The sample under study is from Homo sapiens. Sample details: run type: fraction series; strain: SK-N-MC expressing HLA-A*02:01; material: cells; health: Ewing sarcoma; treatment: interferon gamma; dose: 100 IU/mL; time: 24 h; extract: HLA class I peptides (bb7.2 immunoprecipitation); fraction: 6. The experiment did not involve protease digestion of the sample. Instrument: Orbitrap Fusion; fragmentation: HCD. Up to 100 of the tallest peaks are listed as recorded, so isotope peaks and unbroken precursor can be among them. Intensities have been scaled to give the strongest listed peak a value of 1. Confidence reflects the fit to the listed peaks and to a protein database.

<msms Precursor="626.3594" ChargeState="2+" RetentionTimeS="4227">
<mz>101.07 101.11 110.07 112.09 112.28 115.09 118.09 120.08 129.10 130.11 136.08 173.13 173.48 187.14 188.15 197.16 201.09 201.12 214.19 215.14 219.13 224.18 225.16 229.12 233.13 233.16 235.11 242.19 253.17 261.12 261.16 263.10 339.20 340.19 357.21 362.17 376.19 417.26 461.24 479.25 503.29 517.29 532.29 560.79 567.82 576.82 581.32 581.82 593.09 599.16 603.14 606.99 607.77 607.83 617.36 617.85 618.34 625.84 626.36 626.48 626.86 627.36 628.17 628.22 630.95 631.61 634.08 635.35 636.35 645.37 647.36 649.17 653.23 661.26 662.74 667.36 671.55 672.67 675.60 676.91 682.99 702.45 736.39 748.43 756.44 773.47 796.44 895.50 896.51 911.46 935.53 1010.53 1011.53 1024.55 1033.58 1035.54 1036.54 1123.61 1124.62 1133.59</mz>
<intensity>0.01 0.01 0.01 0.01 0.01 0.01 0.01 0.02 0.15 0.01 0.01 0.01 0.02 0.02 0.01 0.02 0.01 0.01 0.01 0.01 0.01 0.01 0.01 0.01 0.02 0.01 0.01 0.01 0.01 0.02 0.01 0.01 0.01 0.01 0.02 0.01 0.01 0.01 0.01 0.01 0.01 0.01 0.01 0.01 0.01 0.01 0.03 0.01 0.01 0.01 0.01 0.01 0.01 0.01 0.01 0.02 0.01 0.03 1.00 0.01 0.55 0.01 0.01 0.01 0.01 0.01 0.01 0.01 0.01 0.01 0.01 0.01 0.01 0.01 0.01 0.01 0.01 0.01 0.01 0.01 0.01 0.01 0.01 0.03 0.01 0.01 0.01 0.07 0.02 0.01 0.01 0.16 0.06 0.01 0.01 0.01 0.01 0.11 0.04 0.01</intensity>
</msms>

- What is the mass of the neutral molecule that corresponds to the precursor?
  Taking the proton mass 1.00728 off the m/z and then multiplying by 2 gives 1250.704 Da.

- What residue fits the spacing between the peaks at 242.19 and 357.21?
  A difference of 115.02 is observed; it matches aspartate (D), residue mass 115.03.

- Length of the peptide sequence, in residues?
  Its length is 10 residues.

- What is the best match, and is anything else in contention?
  - KLDFLRPYTV - 99%

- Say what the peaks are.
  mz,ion
626.36,precursor(2+)
626.86,precursor(2+) 13C
1010.53,y8
1123.61,y9
895.50,y7
1011.53,y8 13C
1124.62,y9 13C
748.43,y6
896.51,y7 13C
120.08,Imm-F
233.13,int. PY-28
617.85,precursor-17(2+)
357.21,b3
261.12,int. PY
635.35,y5
136.08,Imm-Y
224.18,b2-18
773.47,b6
479.25,y4
1033.58,b8
235.11,int. DF-28
376.19,int. LDF
263.10,int. DF
532.29,int. DFLR
417.26,int. FLR
362.17,int. PYT
242.19,b2
627.36,precursor(2+) 13C2
219.13,y2
567.82,b9(2+)
101.11,a1
201.12,y2-18
112.09,Imm-R-17
233.16,int. FL-28
461.24,y4-18
214.19,a2
756.44,b6-17
339.20,b3-18
340.19,b3-17
229.12,int. LD
225.16,b2-17
517.29,b8(2+)
636.35,y5 13C
261.16,int. FL
118.09,y1

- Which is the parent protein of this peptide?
  Proteasome subunit beta type-7 (PSMB7, Q99436), residues 225 to 234.

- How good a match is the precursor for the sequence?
  The theoretical value, m/z 626.3584, yields a relative error of +1.5 ppm.